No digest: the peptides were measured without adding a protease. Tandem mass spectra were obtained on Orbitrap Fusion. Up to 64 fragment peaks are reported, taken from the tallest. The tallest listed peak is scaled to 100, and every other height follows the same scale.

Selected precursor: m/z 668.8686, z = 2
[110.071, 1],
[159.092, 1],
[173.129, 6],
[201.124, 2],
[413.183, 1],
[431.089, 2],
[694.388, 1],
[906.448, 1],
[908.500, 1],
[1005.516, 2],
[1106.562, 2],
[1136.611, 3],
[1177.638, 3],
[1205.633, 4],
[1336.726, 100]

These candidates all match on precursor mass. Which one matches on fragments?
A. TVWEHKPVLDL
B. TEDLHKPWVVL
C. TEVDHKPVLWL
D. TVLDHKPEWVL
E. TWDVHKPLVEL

D

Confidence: 99%
Fragment ions: 1336.726 is precursor; 173.129 is a2; 1205.633 is b10; 1136.611 is y9; 1177.638 is a10; 1005.516 is y8-H2O; 1106.562 is b9; 201.124 is b2; 159.092 is W immonium; 110.071 is H immonium; 694.388 is b6; 908.500 is y7